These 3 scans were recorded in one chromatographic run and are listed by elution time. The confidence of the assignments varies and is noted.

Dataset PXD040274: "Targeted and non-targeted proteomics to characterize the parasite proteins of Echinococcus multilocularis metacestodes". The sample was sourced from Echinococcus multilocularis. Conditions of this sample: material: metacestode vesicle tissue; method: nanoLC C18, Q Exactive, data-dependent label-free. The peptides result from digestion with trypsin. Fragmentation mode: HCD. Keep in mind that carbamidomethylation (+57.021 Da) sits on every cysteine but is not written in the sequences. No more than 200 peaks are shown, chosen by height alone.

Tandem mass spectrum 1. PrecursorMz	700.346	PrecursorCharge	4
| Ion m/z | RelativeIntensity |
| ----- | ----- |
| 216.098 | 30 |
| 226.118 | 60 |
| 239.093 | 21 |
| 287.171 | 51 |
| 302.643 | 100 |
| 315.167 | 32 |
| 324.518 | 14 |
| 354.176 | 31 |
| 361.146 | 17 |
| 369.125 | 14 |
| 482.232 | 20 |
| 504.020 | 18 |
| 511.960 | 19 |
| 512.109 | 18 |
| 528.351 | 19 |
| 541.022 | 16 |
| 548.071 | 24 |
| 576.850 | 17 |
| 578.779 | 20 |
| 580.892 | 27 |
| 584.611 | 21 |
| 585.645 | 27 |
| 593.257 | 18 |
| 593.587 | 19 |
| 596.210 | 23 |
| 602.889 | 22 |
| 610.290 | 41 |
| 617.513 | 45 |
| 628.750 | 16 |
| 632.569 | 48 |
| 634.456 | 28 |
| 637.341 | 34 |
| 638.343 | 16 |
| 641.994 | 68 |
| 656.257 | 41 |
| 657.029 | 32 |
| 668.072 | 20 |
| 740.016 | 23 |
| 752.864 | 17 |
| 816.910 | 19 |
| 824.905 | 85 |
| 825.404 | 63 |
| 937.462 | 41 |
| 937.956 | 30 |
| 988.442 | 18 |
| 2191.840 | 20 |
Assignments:
216.098,b3+
287.171,a4+
315.167,b4+
637.341,y5+
638.343,y5+ iso1
824.905,y13++
825.404,y13++ iso1
937.462,y15++
937.956,y15++ iso1
Proposed sequence: TGGVPQQQQPQPQQQQQHHPHQQK isolated at M+1 [0.55] or something unlisted [0.45]
Precursor neutral mass: 2797.355 Da (M+1 peak)

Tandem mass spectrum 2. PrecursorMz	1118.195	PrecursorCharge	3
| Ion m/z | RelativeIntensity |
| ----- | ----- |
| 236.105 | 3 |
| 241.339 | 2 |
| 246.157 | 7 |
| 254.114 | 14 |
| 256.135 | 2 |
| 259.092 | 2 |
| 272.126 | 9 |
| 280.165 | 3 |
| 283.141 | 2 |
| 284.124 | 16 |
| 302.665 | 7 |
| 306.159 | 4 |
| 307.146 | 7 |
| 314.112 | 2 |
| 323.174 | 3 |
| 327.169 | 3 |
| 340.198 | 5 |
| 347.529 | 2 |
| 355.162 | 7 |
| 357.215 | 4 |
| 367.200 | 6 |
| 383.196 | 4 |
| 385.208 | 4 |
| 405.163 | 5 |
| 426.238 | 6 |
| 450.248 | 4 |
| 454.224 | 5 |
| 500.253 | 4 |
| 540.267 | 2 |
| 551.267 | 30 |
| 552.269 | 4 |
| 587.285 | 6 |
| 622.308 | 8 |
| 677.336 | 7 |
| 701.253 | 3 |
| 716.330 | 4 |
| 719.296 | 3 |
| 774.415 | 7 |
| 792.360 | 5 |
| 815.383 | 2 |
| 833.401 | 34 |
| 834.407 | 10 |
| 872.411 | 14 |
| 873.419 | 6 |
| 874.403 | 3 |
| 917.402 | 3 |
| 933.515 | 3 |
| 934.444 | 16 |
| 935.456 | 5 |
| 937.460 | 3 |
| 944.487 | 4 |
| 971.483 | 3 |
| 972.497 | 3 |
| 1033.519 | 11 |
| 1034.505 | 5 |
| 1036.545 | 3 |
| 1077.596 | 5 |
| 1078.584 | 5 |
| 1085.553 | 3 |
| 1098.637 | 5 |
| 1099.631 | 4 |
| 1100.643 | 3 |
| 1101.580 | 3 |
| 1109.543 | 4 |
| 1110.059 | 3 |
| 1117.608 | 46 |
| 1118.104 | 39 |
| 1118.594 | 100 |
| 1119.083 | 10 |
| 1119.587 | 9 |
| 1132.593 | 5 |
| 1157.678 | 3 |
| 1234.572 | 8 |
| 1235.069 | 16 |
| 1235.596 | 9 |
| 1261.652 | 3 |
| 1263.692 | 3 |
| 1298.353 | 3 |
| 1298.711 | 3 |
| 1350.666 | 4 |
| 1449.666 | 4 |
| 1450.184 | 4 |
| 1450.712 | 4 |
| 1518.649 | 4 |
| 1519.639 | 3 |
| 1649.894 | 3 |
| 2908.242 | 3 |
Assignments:
284.124,b3+
306.159,y2+
327.169,a4+
355.162,b4+
426.238,a5+
454.224,b5+
677.336,y5+
792.360,y6+
1234.572,y22++
1235.069,y22++ iso1
1449.666,y26++
1518.649,y13+
1519.639,y13+ iso1
Proposed sequence: APDAVTDTLPVGTQRPVDVADDNPDDLEEMR isolated at M+1 [0.90]
Matched intensity: 13% | Precursor neutral mass: 3351.563 Da (M+1 peak)

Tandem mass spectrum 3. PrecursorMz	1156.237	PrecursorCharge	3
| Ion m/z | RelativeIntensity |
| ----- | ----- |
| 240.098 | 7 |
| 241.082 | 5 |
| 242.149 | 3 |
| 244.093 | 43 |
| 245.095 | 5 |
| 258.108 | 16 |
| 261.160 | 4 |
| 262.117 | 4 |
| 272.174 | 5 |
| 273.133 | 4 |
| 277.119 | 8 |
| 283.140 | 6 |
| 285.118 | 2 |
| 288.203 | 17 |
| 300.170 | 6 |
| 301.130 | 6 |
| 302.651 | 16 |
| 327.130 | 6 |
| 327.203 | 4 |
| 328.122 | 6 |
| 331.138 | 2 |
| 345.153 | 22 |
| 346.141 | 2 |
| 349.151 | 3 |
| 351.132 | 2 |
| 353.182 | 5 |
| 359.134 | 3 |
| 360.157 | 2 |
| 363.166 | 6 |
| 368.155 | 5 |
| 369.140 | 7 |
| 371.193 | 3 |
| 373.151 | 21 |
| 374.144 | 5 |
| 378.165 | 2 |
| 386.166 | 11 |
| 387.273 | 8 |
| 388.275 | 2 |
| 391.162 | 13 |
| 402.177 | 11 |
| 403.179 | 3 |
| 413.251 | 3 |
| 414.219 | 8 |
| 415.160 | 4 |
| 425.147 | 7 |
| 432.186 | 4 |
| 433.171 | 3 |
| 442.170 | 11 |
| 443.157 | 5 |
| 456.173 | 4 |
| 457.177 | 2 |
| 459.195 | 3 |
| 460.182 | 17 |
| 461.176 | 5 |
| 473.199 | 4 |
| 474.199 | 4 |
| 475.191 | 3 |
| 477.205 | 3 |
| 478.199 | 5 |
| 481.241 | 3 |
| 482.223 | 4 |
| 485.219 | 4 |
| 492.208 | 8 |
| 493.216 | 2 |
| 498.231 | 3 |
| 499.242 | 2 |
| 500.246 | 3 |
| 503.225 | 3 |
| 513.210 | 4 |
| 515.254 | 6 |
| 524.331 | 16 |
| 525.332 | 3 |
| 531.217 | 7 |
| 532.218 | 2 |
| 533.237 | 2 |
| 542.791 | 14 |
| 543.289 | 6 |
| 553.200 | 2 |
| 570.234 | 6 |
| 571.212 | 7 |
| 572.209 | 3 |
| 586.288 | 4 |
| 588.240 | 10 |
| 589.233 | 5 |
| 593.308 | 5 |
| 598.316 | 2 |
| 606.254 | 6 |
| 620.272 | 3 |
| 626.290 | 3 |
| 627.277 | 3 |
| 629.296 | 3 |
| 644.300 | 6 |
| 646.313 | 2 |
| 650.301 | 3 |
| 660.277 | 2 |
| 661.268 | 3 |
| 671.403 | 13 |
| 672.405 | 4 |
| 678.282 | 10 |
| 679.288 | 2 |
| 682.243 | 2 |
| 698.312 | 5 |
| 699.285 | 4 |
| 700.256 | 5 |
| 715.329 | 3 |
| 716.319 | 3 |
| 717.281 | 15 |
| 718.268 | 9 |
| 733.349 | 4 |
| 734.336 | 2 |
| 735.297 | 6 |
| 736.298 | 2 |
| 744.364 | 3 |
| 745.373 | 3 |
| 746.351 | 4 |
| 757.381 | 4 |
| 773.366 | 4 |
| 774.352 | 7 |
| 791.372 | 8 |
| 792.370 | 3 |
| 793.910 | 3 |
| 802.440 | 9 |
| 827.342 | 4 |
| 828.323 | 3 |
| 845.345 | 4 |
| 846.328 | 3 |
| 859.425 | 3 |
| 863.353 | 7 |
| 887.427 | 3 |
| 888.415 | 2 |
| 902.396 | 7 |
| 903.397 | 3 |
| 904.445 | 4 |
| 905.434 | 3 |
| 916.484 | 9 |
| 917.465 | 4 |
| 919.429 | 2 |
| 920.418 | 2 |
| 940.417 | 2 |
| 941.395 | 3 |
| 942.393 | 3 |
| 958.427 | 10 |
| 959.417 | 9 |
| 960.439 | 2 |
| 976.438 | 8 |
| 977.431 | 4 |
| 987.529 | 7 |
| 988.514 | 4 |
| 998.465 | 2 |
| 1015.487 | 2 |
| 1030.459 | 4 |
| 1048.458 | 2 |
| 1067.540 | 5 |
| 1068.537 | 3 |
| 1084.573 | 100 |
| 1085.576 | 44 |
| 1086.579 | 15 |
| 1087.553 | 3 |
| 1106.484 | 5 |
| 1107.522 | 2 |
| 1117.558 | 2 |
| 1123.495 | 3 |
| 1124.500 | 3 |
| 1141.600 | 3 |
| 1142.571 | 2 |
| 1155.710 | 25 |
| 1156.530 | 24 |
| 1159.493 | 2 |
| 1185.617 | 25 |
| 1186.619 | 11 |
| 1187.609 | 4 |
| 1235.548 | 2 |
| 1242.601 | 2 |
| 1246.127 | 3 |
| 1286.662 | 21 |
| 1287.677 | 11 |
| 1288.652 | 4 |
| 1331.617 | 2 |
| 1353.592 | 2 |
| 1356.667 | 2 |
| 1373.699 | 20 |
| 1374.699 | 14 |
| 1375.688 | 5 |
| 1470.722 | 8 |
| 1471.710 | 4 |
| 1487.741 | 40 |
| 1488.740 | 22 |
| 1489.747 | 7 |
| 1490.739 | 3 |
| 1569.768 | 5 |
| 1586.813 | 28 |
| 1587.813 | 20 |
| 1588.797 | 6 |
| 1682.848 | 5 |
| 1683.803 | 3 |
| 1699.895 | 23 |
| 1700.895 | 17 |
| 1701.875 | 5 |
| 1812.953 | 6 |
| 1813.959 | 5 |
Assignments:
240.098,QE-H2O internal
242.149,QL internal
244.093,b2+
245.095,b2+ iso1
258.108,QE internal
261.160,LF internal
262.117,NF internal
272.174,WI-CO internal
273.133,NW-CO internal
277.119,FE internal
283.140,PAN internal
288.203,y2+
300.170,WI internal
301.130,NW internal
327.203,IVN internal
331.138,NFS-H2O internal
349.151,NFS internal
353.182,EQL-H2O internal
360.157,FET-H2O internal
363.166,a3+
368.155,QEQ-H2O internal
371.193,EQL internal
373.151,b3-H2O+
378.165,FET internal
386.166,QEQ internal
387.273,y3+
388.275,y3+ iso1
391.162,b3+
402.177,TNW internal
403.179,TNW internal iso1
460.182,b4-H2O+
473.199,SQEQ internal
478.199,b4+
492.208,FSQE internal
524.331,y4+
525.332,y4+ iso1
531.217,ETNW internal
532.218,ETNW internal iso1
542.791,y9++
543.289,y9++ iso1
588.240,b5-H2O+
593.308,y10++
606.254,b5+
671.403,y5+
672.405,y5+ iso1
698.312,PANMFH internal
717.281,b6-H2O+
718.268,b6-NH3+
735.297,b6+
736.298,b6+ iso1
793.910,y14++
802.440,y6+
845.345,b7-H2O+
846.328,b7-NH3+
863.353,b7+
916.484,y7+
958.427,b8-H2O+
959.417,b8-NH3+
976.438,b8+
987.529,y8+
1067.540,y9-NH3+
1068.537,y9-NH3+ iso1
1084.573,y9+
1085.576,y9+ iso1
1086.579,y9+ iso2
1106.484,b9-NH3+
1123.495,b9+
1124.500,b9+ iso1
1185.617,y10+
1186.619,y10+ iso1
1286.662,y11+
1287.677,y11+ iso1
1353.592,b11+
1356.667,y12-NH3+
1373.699,y12+
1374.699,y12+ iso1
1470.722,y13-NH3+
1487.741,y13+
1488.740,y13+ iso1
1489.747,y13+ iso2
1490.739,y13+ iso3
1586.813,y14+
1587.813,y14+ iso1
1699.895,y15+
1700.895,y15+ iso1
Proposed sequence: ENFSQEQLFETNWIIVNSTTPANMFHVLR isolated at M+1 [0.98]
Matched intensity: 64% | Precursor neutral mass: 3465.689 Da (M+1 peak)